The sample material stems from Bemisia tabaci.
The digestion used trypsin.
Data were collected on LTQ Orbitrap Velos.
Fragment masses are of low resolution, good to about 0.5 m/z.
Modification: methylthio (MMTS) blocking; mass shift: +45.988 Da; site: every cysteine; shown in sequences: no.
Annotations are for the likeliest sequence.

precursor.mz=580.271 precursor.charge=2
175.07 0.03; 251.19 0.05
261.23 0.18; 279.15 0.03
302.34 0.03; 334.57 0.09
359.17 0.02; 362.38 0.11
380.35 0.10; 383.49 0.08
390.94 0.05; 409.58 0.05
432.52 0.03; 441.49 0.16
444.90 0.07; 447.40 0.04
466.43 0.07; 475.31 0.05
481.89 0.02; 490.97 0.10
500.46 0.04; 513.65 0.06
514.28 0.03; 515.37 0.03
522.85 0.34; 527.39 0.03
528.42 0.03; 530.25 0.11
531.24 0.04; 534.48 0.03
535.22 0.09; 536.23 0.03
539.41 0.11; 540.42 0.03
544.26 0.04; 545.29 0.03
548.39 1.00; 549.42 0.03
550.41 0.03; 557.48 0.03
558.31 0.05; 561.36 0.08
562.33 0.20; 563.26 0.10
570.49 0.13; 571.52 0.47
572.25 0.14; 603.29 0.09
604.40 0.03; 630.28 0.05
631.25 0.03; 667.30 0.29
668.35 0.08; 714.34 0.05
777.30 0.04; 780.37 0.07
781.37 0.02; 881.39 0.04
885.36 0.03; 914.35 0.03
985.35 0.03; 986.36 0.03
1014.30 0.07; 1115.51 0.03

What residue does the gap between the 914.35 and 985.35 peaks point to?
A residue mass of 71.04, that of alanine (A), matches the observed gap of 71.00.

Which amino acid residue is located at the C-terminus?
R, arginine.

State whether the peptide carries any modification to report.
Yes. On the peptide: oxidation on M6.

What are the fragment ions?
- 175.07: y1
- 251.19: a2
- 261.23: b2-H2O
- 279.15: b2
- 334.57: y5²⁺
- 380.35: b6-H2O²⁺ or b3
- 441.49: y7²⁺
- 475.31: b4-H2O
- 522.85: y8²⁺
- 530.25: y4
- 531.24: y4 M+1
- 571.52: prec-H2O²⁺
- 572.25: prec-NH3²⁺
- 630.28: b5
- 631.25: b5 M+1
- 667.30: y5
- 668.35: y5 M+1
- 777.30: b6
- 780.37: y6
- 781.37: y6 M+1
- 881.39: y7
- 914.35: b7
- 985.35: b8

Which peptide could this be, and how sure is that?
DYTIHM[Oxidation]HAR
Probability correct: 99%
Other candidates: none close